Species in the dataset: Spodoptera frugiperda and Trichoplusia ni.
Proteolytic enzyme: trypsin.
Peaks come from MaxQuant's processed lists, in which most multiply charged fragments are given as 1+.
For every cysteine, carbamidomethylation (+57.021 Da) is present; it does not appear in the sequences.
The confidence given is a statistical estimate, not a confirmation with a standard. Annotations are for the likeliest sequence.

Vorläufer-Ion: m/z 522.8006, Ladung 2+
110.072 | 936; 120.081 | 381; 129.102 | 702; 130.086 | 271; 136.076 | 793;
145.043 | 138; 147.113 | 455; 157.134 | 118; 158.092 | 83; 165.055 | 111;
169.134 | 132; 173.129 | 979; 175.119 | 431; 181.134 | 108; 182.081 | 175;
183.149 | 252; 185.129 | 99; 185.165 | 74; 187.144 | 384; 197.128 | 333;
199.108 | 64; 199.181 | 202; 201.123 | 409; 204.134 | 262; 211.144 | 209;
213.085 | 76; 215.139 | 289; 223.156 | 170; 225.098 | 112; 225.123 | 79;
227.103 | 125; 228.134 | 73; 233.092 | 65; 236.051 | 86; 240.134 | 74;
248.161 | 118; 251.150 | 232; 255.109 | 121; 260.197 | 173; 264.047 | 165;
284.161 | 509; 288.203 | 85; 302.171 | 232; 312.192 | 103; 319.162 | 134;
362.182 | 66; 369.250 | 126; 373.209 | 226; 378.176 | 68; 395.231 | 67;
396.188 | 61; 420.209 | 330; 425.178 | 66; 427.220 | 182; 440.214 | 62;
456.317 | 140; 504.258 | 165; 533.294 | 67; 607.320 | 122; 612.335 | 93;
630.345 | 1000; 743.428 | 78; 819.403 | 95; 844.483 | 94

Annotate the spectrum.
y1-H2O at 129.102, y1-NH3 at 130.086, y1 at 147.113, a2 at 173.129, b2 at 201.123, y2 at 204.134, b3-H2O at 284.161, b3 at 302.171, int(TIP) at 312.192, y3 at 319.162, y4 at 420.209, int(PITD) at 427.220, y5 at 533.294, y6-H2O at 612.335, y6 at 630.345, y7 at 743.428, y8 at 844.483

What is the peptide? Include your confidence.
SLTIPITDGK (confidence 99%)

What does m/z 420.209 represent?
mz=420.209; ion=y4; description=the last 4 residues (TDGK), charge 1+

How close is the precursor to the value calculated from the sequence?
Error +0.4 ppm vs. calculated m/z 522.8004.